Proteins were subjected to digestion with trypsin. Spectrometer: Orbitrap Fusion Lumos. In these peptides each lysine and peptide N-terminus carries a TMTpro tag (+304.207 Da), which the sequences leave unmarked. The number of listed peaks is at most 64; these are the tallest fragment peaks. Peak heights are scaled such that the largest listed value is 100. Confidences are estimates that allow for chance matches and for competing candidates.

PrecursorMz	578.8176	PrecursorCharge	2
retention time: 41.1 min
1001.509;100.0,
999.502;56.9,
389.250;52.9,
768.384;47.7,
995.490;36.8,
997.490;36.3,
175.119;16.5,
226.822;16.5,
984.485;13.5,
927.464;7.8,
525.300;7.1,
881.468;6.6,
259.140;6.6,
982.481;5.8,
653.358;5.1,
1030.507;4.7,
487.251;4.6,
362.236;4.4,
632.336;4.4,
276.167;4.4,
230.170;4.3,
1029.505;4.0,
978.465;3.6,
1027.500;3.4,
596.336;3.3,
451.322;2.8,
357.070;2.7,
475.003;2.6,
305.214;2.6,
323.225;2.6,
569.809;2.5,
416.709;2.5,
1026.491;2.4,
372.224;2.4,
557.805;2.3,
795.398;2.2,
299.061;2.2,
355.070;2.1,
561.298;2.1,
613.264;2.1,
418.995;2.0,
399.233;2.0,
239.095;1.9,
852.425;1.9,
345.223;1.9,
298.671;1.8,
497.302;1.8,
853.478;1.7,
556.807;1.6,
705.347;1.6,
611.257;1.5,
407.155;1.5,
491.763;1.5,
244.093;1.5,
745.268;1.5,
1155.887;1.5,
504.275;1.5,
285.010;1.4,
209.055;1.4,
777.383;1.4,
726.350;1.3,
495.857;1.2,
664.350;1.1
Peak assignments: 175.119 y1 | 244.093 int(AGD) | 259.140 y2-NH3 | 276.167 y2 | 305.214 cleaved tag | 362.236 b1 | 372.224 y3-NH3 | 389.250 y3 | 407.155 int(YAGD) | 487.251 y4-NH3 | 497.302 a2 | 504.275 y4 | 525.300 b2 | 561.298 y5 | 569.809 precursor-H2O²⁺ | 596.336 b3 | 632.336 y6 | 653.358 b4 | 768.384 b5 | 777.383 y7-H2O | 795.398 y7 | 853.478 a6 | 881.468 b6
ID: GYAGDITR
Posterior probability: 0.99
Formula: C44[13C]7H82N12[15N]2O16; Calculated monoisotopic mass: 1155.6209 Da; Error: -0.2 ppm; Bond coverage: 7 of 7; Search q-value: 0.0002; Residues the ladder does not order: none